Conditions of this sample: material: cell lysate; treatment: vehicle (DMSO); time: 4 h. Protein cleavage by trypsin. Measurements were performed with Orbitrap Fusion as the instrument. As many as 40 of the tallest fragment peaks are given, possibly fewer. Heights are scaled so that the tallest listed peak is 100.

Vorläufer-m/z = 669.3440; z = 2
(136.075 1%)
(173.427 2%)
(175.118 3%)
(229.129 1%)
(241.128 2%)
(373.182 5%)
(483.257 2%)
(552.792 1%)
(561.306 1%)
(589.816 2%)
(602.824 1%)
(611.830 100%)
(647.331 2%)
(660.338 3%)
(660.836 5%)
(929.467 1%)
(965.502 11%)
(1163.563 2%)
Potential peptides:
- DTRPSATLSYAR | fairly high, 90%
Modifications: none; Formula: C56H92N18O20; Precursor mass error: -0.1 ppm; Backbone bonds with an ion: 5 of 11; Order taken from the database: P4-S9, Y10-A11
Fragment annotation: {"imm(Y)": 136.075, "y1": 175.118, "y2-NH3": 229.129, "b3": 373.182, "y9^2": 483.257, "y10-NH3^2": 552.792, "y10^2": 561.306, "y11-H2O^2": 602.824, "y11^2": 611.830, "parent-H2O^2": 660.338, "parent-NH3^2": 660.836, "b9": 929.467, "y9": 965.502, "b11": 1163.563}